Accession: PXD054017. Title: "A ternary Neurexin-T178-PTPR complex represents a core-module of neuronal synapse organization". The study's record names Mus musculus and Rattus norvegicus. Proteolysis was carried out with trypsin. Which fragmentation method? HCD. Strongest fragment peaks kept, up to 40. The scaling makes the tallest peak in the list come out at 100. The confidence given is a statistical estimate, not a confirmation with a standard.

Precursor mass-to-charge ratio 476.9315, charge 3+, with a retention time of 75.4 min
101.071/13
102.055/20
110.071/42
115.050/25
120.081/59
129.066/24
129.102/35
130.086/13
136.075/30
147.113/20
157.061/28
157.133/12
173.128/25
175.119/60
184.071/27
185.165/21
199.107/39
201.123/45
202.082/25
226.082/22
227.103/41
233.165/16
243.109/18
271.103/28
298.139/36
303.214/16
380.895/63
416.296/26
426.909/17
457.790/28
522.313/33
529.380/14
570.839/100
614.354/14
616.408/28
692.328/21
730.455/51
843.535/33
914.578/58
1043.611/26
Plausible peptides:
1) GGSSPEALNSLLKR: very high
PTMs: none
Elemental formula: C60H105N19O21
Error: -0.4 ppm
Cleavages seen: 12 of 13
Neutral mass: 1427.773 Da
Peak identities:
101.071/13 (unassigned)
102.055/20 (Imm-E)
110.071/42 (unassigned)
115.050/25 (b2)
120.081/59 (unassigned)
129.066/24 (unassigned)
129.102/35 (unassigned)
130.086/13 (unassigned)
136.075/30 (unassigned)
147.113/20 (unassigned)
157.061/28 (unassigned)
157.133/12 (unassigned)
173.128/25 (internal-SL-CO)
175.119/60 (y1)
184.071/27 (b3-H2O)
185.165/21 (unassigned)
199.107/39 (internal-PE-CO)
201.123/45 (internal-SL)
202.082/25 (b3)
226.082/22 (unassigned)
227.103/41 (internal-PE)
233.165/16 (unassigned)
243.109/18 (unassigned)
271.103/28 (b4-H2O)
298.139/36 (internal-PEA)
303.214/16 (y2)
380.895/63 (unassigned)
416.296/26 (y3)
426.909/17 (unassigned)
457.790/28 (y8++)
522.313/33 (y9++)
529.380/14 (y4)
570.839/100 (y10++)
614.354/14 (y11++)
616.408/28 (y5)
692.328/21 (unassigned)
730.455/51 (y6)
843.535/33 (y7)
914.578/58 (y8)
1043.611/26 (y9)